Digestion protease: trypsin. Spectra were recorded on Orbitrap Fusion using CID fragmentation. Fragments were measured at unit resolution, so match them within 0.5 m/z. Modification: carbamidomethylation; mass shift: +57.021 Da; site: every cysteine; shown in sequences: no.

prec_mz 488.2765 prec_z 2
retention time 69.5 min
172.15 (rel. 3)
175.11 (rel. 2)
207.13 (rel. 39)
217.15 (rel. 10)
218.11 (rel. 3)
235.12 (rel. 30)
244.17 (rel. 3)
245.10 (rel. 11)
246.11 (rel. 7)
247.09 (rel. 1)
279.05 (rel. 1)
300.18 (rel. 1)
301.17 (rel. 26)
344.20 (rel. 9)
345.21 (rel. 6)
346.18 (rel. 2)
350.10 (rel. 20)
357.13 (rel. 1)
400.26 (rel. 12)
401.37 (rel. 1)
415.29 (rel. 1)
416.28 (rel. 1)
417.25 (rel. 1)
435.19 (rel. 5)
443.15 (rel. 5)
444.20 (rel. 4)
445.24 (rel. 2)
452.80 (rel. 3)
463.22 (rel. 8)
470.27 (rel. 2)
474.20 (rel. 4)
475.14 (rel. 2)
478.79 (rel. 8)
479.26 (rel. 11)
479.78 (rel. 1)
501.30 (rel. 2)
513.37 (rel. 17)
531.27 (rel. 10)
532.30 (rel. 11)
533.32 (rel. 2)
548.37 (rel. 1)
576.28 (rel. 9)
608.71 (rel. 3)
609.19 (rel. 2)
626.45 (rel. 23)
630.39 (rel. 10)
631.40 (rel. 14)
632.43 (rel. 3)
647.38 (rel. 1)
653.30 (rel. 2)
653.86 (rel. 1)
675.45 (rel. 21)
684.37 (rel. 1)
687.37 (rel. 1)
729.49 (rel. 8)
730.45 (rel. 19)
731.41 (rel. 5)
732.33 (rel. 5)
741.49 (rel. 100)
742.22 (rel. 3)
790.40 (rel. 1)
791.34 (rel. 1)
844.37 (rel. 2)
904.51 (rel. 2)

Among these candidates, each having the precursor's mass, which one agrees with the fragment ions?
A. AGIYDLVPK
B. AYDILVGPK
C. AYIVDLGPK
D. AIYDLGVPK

Candidate B: AYDILVGPK. The matched b and y ions number 4 for A, 14 for B, 8 for C and 9 for D.

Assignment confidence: 0.99
Annotated peaks: 244.17 = y2; 301.17 = y3; 400.26 = y4; 513.37 = y5; 626.45 = y6; 741.49 = y7; 452.80 = y8++; 235.12 = b2; 350.10 = b3; 463.22 = b4; 576.28 = b5; 675.45 = b6; 732.33 = b7; 217.15 = b2-H2O; 207.13 = a2; 435.19 = a4; 479.26 = parent-H2O++; 401.37 = y4 isotope